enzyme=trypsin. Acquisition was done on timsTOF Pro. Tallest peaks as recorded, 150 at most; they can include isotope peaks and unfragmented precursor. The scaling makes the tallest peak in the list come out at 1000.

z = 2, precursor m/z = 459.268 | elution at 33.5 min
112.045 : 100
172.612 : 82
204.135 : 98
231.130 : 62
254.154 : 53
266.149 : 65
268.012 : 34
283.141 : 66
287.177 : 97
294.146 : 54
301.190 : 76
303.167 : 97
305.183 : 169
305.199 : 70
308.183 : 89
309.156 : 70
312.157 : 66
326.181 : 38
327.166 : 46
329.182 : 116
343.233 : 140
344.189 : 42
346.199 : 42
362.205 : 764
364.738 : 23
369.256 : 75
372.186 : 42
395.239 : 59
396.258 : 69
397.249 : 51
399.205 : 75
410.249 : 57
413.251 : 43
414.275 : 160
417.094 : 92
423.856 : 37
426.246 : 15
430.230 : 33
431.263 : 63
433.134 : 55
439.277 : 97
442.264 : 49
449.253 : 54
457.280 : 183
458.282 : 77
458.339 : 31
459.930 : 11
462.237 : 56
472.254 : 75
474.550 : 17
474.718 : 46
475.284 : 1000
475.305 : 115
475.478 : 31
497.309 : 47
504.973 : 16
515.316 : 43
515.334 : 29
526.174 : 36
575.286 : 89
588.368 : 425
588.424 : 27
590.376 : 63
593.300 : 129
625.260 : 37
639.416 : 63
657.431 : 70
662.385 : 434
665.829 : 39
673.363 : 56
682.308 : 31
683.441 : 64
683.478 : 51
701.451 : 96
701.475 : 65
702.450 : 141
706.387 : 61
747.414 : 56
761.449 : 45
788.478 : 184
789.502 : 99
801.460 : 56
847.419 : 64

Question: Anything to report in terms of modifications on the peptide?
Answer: No, none.

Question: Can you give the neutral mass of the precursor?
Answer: Taking the proton mass 1.00728 off the m/z and then multiplying by 2 gives 916.521 Da.

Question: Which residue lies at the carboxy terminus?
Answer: Lysine, K.

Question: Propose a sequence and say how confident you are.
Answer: ESLILGTGK - 99%

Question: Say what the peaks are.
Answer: 204.135 is y2, 305.183 is y3, 312.157 is b3-H2O, 329.182 is internal LGTG, 344.189 is y4-H2O, 362.205 is y4, 457.280 is y5-H2O, 458.282 is y5-H2O+i, 475.284 is y5, 588.368 is y6, 683.441 is y7-H2O, 701.451 is y7, 788.478 is y8

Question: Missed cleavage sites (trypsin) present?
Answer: No, none.

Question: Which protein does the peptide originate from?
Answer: Complement C3-like (LOC116058019, A0A8C9YVH1, Sander lucioperca), residues 1579 to 1587.